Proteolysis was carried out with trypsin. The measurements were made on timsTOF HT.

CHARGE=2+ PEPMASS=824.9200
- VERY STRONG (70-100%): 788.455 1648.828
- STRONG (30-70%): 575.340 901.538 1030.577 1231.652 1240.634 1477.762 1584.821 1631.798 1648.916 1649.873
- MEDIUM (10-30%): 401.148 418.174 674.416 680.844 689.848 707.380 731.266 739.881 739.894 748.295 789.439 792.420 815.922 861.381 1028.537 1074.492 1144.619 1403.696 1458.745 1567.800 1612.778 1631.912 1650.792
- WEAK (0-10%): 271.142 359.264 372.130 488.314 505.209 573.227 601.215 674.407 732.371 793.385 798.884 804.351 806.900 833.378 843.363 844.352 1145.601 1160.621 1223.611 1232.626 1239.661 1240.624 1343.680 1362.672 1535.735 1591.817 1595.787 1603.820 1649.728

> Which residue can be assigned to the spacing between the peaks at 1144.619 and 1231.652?
With a residue mass of 87.032, serine (S) matches the gap of 87.033.

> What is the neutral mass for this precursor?
With 1.00728 as the proton mass, (m/z − 1.00728) × 2 = 1647.825 Da.

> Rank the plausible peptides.
GNVM[+15.9949]SNQ[+0.9840]INVSELVK [98%]

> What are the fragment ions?
1648.828 (p) | 788.455 (y7) | 575.340 (y5) | 901.538 (y8) | 1231.652 (y11) | 1477.762 (y13) | 1030.577 (y9) | 418.174 (b4) | 689.848 (y12^2) | 731.266 (b7-NH3) | 680.844 (y12-H2O^2) | 1144.619 (y10) | 1074.492 (b10) | 401.148 (b4-NH3) | 748.295 (b7) | 815.922 (p-H2O^2) | 861.381 (b8) | 271.142 (b3) | 1591.817 (y14) | 505.209 (b5) | 844.352 (b8-NH3) | 674.407 (y6) | 843.363 (b8-H2O) | 359.264 (y3) | 488.314 (y4)

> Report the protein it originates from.
T9SS C-terminal target domain-containing protein (D1632_17430, A0A3M7L5T4), residues 932 to 946.